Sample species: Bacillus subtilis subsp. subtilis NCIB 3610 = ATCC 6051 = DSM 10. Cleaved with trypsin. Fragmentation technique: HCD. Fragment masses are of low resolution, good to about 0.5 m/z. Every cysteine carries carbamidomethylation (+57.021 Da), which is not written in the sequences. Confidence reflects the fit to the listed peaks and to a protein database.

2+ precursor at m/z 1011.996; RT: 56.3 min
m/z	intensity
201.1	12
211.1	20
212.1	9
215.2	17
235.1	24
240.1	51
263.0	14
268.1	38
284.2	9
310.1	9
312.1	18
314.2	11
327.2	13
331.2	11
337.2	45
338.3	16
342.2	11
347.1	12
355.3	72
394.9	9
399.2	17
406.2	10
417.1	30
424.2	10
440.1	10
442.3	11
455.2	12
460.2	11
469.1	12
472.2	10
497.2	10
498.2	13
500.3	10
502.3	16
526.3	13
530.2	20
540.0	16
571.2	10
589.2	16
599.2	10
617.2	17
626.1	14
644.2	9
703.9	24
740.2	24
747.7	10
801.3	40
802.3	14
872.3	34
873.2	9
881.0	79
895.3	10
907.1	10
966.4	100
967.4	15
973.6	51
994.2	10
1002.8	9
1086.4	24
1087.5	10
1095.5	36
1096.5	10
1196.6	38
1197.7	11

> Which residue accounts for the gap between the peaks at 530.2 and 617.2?
The spacing of 87.0 matches serine (S), whose residue mass is 87.0.

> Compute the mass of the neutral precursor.
2021.977 Da, where the mass equals 2 times (m/z − 1.00728).

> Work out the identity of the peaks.
- y_3 +MYR, 469.1
- y_6 +SIA, 740.2
- y_8 +PE, 966.4
- y_9 +E, 1095.5
- y_10 +T, 1196.6
- y_12(2+) +PL, 703.9
- y_16(2+), 881.0
- b_2 +DF, 263.0
- b_4 +PG, 417.1
- b_5 +I, 530.2
- b_6 +S, 617.2
- b_3-18, 342.2
- b_4-18, 399.2
- a_2, 235.1
- a_5, 502.3
- a_6, 589.2
- precursor-18(2+), 1002.8
- y_8 isotope, 967.4
- y_9 isotope, 1096.5
- y_10 isotope, 1197.7

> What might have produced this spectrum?
DFPGISPLTEPESIAMYR
Estimated confidence: 0.99
Next best: nothing close

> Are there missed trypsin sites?
Zero.

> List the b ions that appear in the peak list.
b2, b4, b5 and b6.

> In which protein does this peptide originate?
Uncharacterized protein YqgT (yqgT, P54497), residues 252 to 269.

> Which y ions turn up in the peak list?
y3, y6, y8, y9, y10, y12 and y16.